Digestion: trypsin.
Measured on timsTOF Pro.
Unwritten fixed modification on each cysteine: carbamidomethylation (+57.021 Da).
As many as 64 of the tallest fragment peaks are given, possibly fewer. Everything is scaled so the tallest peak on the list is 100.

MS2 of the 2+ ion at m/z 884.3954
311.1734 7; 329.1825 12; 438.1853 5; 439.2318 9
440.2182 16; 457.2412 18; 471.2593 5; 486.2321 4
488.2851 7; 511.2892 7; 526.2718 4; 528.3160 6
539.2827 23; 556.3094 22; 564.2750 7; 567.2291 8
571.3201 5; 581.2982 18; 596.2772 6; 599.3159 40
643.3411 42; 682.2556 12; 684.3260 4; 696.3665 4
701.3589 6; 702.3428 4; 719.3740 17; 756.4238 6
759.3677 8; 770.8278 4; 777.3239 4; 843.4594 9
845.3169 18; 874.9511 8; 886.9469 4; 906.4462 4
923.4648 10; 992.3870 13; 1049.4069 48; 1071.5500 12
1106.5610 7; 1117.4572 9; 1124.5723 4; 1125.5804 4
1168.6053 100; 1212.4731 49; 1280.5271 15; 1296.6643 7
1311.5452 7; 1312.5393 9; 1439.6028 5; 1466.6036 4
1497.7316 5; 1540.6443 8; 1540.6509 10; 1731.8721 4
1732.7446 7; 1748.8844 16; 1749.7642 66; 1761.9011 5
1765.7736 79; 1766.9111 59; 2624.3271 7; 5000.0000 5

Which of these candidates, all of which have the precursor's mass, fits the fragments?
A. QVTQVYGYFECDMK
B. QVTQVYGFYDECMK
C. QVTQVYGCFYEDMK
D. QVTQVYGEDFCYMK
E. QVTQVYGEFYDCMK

Final answer: B, QVTQVYGFYDECMK. Matching the b and y ions to the spectrum gives 12 for A, 16 for B, 11 for C, 11 for D and 12 for E.

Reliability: almost certain
Fragment assignments: 1212.4731 [y9], 1049.4069 [y8], 539.2827 [b5-NH3], 556.3094 [b5], 845.3169 [y6], 457.2412 [b4], 719.3740 [b6], 440.2182 [b4-NH3], 992.3870 [y7], 682.2556 [y5], 329.1825 [b3], 923.4648 [b8], 1312.5393 [y10 13C], 439.2318 [b4-H2O], 1540.6443 [y12], 759.3677 [b7-NH3], 567.2291 [y4], 1311.5452 [y10], 311.1734 [b3-H2O], 528.3160 [a5], 701.3589 [b6-H2O], 1439.6028 [y11], 438.1853 [y3], 770.8278 [y12(2+)], 702.3428 [b6-NH3], 906.4462 [b8-NH3]